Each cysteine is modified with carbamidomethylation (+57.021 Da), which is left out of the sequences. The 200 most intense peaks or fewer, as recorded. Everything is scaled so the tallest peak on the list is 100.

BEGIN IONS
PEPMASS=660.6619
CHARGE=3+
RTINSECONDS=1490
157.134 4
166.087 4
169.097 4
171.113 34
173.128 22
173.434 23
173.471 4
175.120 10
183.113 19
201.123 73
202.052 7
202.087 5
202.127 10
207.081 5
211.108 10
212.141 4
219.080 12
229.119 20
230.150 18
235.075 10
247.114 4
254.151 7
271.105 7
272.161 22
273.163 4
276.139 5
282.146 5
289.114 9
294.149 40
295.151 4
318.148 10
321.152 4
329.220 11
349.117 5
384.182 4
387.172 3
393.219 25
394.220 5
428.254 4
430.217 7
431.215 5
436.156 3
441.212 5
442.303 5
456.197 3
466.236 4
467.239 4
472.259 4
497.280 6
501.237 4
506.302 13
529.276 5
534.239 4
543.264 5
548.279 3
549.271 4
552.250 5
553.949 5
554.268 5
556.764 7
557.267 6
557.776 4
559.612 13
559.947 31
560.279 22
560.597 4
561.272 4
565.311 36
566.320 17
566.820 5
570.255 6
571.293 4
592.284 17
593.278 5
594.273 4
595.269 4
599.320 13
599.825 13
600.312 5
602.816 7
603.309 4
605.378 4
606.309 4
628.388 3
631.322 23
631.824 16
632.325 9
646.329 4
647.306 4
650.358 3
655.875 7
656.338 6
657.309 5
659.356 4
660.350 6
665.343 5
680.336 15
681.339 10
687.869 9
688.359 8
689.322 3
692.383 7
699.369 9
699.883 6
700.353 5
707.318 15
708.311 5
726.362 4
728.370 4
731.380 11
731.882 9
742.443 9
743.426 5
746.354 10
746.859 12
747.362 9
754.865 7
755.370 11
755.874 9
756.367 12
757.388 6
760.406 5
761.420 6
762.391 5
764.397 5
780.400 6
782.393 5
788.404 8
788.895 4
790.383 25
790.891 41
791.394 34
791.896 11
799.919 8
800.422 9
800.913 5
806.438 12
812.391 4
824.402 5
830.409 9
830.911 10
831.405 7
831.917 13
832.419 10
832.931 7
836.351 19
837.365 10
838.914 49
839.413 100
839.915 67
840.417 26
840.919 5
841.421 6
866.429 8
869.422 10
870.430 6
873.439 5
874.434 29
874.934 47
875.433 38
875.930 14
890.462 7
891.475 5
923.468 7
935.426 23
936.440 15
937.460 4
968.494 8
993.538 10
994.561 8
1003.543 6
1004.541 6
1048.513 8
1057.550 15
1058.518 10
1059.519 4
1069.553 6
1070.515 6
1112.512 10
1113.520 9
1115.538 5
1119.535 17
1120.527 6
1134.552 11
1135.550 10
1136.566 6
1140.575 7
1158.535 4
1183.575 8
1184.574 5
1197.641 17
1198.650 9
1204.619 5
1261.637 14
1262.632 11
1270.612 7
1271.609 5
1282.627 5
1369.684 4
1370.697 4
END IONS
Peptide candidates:
  VAM[Oxidation]SNSLGFGGHNSVIVM[Oxidation]K | 99%
PTMs: oxidation on M3 and oxidation on M18
Elemental formula: C84H138N24O27S2
Mass error: +1.7 ppm
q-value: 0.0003
Observed mass: 1978.964 Da
Fragment ions:
b2+: 171.113
y2-CH4SO+: 230.150
b3-CH4SO+: 254.151
y2-H2O+: 276.139
y2+: 294.149
y2+ 13C: 295.151
b3+: 318.148
y3-CH4SO+: 329.220
b4-H2O+: 387.172
y3+: 393.219
y3+ 13C: 394.220
y4-CH4SO+: 442.303
y8++: 472.259
y10-CH4SO++: 497.280
y4+: 506.302
y10++: 529.276
y12-CH4SO++: 599.320
y12-CH4SO++ 13C: 599.825
y11++: 602.816
y5+: 605.378
y12++: 631.322
y12++ 13C: 631.824
y12++ 13C2: 632.325
y13++: 687.869
y14++: 731.380
y14++ 13C: 731.882
y7-CH4SO+: 742.443
y15++: 788.404
y16-CH4SO++: 799.919
y16-CH4SO++ 13C: 800.422
y7+: 806.438
y16++: 831.917
y16++ 13C: 832.419
y10+: 1057.550
y12-CH4SO+: 1197.641
y12-CH4SO+ 13C: 1198.650
y11+: 1204.619
y12+: 1261.637
y12+ 13C: 1262.632

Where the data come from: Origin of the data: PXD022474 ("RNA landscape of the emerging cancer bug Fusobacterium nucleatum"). The sample comes from Fusobacterium nucleatum subsp. nucleatum ATCC 23726. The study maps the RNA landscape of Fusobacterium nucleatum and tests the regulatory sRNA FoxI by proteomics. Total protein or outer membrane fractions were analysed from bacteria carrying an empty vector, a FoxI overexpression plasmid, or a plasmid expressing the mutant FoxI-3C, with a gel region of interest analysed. Sample details: strain: ATCC 23726. The peptides result from digestion with trypsin. The fragmentation method was HCD, and the measurements were made on Orbitrap Fusion.